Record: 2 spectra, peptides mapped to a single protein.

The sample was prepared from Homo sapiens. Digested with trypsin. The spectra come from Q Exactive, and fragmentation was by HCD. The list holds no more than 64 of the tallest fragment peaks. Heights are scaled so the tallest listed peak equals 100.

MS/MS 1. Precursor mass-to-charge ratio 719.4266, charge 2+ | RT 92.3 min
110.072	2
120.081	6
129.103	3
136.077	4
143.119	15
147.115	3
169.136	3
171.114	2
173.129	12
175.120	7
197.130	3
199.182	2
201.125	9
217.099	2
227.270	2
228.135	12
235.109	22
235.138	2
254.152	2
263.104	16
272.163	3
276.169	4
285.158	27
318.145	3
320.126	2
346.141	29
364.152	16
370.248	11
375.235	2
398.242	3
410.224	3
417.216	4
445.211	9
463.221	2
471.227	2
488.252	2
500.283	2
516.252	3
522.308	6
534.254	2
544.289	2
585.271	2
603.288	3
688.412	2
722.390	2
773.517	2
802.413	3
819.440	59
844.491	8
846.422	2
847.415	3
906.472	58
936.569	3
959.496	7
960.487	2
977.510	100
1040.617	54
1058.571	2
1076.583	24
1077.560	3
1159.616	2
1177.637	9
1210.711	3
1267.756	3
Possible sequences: {"(+57.02)-LGGIPVGVIAVETR": "90%"}
Fragment assignments: 175.120 [y1]; 276.169 [y2]; 688.412 [y6]; 844.491 [y8]; 1040.617 [y10]; 1210.711 [y12]; 1267.756 [y13]; 171.114 [b1]; 228.135 [b2]; 285.158 [b3]; 398.242 [b4]; 143.119 [a1]; 370.248 [a4]; 254.152 [internal-PVG]

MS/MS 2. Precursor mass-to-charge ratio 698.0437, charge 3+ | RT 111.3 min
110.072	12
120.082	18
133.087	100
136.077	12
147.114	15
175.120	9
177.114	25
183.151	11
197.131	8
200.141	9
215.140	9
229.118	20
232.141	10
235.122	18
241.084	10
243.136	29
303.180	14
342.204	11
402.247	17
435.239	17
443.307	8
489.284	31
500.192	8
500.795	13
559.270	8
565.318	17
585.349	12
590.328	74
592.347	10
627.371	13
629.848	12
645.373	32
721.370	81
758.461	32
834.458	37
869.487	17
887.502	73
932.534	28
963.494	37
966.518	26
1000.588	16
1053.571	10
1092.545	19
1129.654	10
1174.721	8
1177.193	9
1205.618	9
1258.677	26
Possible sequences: {"HPSLPLLELQ(+0.98)EIMTSVAGR": "99%"}
Fragment assignments: 175.120 [y1]; 232.141 [y2]; 303.180 [y3]; 402.247 [y4]; 489.284 [y5]; 590.328 [y6]; 721.370 [y7]; 834.458 [y8]; 963.494 [y9]; 1092.545 [y10]; 1205.618 [y11]; 235.122 [b2]; 435.239 [b4]; 645.373 [b6]; 758.461 [b7]; 887.502 [b8]; 1000.588 [b9]; 500.795 [b9(2+)]; 565.318 [b10(2+)]; 1258.677 [b11]; 629.848 [b11(2+)]; 627.371 [b6-18]; 869.487 [b8-18]; 215.140 [internal-LE-28]; 243.136 [internal-LE]; 110.072 [imm(H)]

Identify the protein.
Acetyl-CoA carboxylase 2 (ACACB, O00763).